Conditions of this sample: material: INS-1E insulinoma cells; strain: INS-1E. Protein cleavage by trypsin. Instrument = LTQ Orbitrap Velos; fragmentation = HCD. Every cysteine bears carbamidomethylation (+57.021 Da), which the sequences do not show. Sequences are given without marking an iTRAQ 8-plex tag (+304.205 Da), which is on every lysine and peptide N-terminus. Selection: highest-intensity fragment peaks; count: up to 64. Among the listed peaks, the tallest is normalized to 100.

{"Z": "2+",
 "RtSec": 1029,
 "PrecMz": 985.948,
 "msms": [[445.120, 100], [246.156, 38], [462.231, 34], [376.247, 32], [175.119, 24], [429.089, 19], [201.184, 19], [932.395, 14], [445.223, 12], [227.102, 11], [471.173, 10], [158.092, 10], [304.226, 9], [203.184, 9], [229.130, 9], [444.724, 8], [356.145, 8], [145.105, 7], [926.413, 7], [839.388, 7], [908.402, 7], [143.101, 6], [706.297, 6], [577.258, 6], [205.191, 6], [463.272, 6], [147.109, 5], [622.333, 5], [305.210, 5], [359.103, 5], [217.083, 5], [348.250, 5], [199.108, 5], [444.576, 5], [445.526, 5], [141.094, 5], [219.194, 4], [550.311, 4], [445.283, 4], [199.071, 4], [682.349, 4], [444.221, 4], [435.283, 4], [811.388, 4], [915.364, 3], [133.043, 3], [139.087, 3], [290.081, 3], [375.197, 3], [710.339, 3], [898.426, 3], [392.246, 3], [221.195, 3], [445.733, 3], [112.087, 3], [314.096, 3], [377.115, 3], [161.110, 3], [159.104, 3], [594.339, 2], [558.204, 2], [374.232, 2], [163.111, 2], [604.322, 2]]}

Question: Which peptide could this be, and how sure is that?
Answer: {"ASSCESIPEEDSEAR": "99%"}

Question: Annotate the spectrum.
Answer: imm R-NH3 (112.087), imm C(cam) (133.043), y1-NH3 (158.092), y1 (175.119), int. ES-H2O (199.071), int. PE-CO (199.108), int. ES (217.083), int. PE (227.102), y2-NH3 (229.130), y2 (246.156), int. CE (290.081), intact tag (305.210), a1 (348.250), int. PEE (356.145), int. SCE-H2O (359.103), y3 (375.197), b1 (376.247), int. SCE (377.115), a2 (435.283), y4-H2O (444.221), y4 (462.231), b2 (463.272), int. PEED (471.173), b3 (550.311), int. PEEDS (558.204), y5 (577.258), a4 (682.349), y6 (706.297), b4 (710.339), a5 (811.388), b5 (839.388), a6 (898.426), b6-H2O (908.402), y8-NH3 (915.364), b6 (926.413), y8 (932.395)